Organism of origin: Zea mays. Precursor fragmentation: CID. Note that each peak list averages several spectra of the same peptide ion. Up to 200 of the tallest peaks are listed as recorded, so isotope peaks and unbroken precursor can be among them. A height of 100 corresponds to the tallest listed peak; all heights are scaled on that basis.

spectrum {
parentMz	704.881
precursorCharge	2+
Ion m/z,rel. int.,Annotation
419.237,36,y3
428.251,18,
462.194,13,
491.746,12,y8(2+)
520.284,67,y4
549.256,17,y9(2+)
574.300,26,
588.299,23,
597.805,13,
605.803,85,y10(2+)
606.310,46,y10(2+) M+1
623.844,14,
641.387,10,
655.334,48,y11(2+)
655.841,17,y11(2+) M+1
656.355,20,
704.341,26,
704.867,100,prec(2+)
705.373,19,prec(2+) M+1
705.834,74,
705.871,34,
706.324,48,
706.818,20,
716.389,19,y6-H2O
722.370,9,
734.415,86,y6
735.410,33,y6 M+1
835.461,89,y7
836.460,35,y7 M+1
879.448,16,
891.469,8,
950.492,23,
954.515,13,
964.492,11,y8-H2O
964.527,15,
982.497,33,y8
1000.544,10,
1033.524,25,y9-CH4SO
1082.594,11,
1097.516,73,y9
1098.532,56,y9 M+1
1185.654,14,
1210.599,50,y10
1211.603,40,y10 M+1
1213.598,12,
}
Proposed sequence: VVLDM(ox)TTLTIMR
Probability: 99%
PTMs: oxidation on M5; Chemical formula: C60H109N15O19S2; Matched intensity: 68%; Backbone bonds with an ion: 8 of 11; Stretches of unproven order: T7-L8, I10-R12